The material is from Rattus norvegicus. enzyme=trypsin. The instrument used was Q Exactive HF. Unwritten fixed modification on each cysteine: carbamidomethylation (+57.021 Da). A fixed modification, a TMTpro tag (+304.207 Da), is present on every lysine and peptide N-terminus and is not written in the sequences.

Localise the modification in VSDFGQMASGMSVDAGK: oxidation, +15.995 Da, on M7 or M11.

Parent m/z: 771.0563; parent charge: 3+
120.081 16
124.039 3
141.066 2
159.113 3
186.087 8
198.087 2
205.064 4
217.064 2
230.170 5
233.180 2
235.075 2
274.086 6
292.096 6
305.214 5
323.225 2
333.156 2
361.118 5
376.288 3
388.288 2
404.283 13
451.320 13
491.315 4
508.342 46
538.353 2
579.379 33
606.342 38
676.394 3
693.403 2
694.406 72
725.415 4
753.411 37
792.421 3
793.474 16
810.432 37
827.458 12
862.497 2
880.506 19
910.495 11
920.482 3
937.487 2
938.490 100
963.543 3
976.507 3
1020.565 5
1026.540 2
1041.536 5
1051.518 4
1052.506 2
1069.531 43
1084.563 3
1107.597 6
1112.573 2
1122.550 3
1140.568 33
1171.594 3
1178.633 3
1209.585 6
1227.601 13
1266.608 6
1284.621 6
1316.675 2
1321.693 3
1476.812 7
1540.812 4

The position is M11, as in VSDFGQMASGM[Oxidation]SVDAGK. b7 at 1069.531, b8 at 1140.568 and b9 at 1227.601 can be explained by M11 but not by M7.

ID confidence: 99%
Peak labels:
451.320 y1
508.342 y2
579.379 y3
694.406 y4
793.474 y5
880.506 y6
1084.563 y8
1171.594 y9
404.283 b1
491.315 b2
606.342 b3
753.411 b4
810.432 b5
938.490 b6
1069.531 b7
1140.568 b8
1227.601 b9
1284.621 b10
676.394 y4-H2O
862.497 y6-H2O
963.543 y7-CH4SO
1020.565 y8-CH4SO
1107.597 y9-CH4SO
1178.633 y10-CH4SO
792.421 b5-H2O
920.482 b6-H2O
1051.518 b7-H2O
1052.506 b7-NH3
1122.550 b8-H2O
1209.585 b9-H2O
1266.608 b10-H2O
376.288 a1
725.415 a4
910.495 a6
1041.536 a7
1112.573 a8
186.087 GQ internal
205.064 GM[Oxidation] internal
217.064 M[Oxidation]S-H2O internal
235.075 M[Oxidation]S internal
274.086 SGM[Oxidation]-H2O internal
292.096 SGM[Oxidation] internal
333.156 FGQ internal
120.081 Imm-F
305.214 intact tag